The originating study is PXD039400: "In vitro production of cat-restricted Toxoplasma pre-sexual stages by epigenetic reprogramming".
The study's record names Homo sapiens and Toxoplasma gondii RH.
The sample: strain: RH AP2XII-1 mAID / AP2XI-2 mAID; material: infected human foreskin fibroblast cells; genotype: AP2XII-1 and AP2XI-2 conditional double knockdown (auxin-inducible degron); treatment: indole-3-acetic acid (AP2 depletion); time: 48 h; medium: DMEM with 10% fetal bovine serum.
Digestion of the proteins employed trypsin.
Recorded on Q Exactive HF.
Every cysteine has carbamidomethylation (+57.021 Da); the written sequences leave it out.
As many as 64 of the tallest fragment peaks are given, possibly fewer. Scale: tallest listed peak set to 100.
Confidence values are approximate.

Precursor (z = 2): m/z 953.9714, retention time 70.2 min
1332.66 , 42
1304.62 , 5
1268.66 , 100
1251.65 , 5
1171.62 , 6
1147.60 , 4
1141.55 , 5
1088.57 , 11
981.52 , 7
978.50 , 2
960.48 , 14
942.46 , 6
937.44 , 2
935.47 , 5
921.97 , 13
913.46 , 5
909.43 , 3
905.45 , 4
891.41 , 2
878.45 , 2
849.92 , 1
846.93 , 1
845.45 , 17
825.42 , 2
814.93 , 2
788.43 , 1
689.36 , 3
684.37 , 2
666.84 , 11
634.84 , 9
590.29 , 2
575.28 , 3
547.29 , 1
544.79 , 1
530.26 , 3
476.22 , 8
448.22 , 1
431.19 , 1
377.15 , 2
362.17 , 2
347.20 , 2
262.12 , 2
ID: VDFNVPM[+15.9949]KDGVVQDATR
Probability correct: 0.99
Close rivals: -
Modifications: oxidation on M7
Chemical formula: C81H131N23O28S
Precursor mass error: +1.5 ppm
Backbone bonds with an ion: 11 of 16
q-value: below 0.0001
From protein: Phosphoglycerate kinase (BN1205_009660, B9QI15)
Species: Toxoplasma gondii
Observed mass: 1905.928 Da
Annotation:
  347.20 y3
  362.17 b3
  377.15 internal DFN
  448.22 a4
  476.22 b4
  544.79 y10(2+)
  575.28 b5
  590.29 y5
  634.84 y12-64(2+)
  666.84 y12(2+)
  689.36 y6
  788.43 y7
  814.93 y15-64(2+)
  845.45 y8
  846.93 y15(2+)
  921.97 parent-64(2+)
  942.46 y9-18
  960.48 y9
  1088.57 y10
  1171.62 y11-64
  1268.66 y12-64
  1332.66 y12